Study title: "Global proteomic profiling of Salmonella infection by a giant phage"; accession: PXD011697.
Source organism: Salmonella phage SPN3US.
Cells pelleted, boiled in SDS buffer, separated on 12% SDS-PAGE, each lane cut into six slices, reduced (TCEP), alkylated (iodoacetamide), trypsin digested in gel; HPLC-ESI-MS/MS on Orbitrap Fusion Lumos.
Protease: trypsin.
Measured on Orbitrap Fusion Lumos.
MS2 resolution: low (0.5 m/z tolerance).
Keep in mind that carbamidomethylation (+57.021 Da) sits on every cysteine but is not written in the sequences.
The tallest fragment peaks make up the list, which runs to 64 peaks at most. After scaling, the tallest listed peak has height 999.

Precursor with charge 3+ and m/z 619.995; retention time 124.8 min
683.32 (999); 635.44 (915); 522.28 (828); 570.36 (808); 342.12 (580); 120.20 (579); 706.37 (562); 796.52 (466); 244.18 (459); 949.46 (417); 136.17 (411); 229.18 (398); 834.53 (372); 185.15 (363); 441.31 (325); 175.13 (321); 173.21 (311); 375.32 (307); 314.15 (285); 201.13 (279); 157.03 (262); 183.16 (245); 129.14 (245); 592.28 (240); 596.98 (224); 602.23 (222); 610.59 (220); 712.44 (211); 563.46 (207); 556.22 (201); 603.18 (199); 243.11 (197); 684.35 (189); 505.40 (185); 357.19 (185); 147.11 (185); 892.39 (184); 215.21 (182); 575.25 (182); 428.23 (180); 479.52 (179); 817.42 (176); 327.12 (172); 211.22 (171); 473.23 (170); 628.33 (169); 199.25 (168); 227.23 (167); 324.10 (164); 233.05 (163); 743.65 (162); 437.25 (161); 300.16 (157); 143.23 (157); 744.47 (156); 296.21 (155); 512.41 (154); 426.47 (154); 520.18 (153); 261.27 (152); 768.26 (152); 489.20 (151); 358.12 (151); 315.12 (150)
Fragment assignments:
y1 +R	175.13
y3 +AE	375.32
y4 +F	522.28
y5 +L	635.44
y6 +A	706.37
y7 +Q	834.53
y8 +D	949.46
b2 +[Delta:H(2)C(2)]-EW	342.12
b3 +V	441.31
b4 +E	570.36
b5 +L	683.32
b6 +L	796.52
y3-H2O	357.19
b2-H2O	324.10
a2	314.15
F immonium	120.20
b5 13C	684.35
Putative IDs:
- [Delta:H(2)C(2)]-EWVELLLDQALFAER	90%
Mods: an acetaldehyde adduct on the N-terminus
Calculated mass: 1856.9672 Da
Bonds covered: 12 of 14
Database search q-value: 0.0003
Residues whose order the peaks leave open: E1-W2, A13-E14